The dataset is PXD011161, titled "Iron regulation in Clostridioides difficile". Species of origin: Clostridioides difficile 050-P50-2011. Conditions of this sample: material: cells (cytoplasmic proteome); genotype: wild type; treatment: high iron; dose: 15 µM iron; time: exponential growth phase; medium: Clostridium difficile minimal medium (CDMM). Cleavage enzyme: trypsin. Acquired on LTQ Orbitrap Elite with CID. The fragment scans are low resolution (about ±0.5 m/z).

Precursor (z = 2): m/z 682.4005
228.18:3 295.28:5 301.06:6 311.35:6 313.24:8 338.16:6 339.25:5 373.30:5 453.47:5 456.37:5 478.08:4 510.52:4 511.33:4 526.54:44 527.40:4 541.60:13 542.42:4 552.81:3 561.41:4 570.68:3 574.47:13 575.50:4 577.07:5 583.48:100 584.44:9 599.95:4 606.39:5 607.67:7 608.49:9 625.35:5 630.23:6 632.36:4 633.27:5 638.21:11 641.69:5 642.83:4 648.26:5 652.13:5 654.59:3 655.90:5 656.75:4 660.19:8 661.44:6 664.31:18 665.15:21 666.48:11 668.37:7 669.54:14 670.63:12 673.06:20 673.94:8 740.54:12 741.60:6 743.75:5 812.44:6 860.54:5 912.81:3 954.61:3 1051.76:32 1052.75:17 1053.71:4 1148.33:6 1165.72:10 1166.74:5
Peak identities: 373.30 (y3+), 541.60 (y5+), 669.54 (y6+), 740.54 (y7+), 954.61 (y9+), 1051.76 (y10+), 526.54 (y10++), 1165.72 (y11+), 583.48 (y11++), 313.24 (b3+), 574.47 (y11-H2O++), 295.28 (b3-H2O+), 606.39 (b6-H2O+), 542.42 (y5+ isotope), 741.60 (y7+ isotope), 1052.75 (y10+ isotope), 1166.74 (y11+ isotope)
Proposed peptides:
1. VVNPTLAKPAPEK	high
Mods: none; Chemical formula: C62H106N16O18; Error: -0.5 ppm; Backbone bonds with an ion: 7 of 12; Stretches of unproven order: T5-L6, P9-A10, P11-K13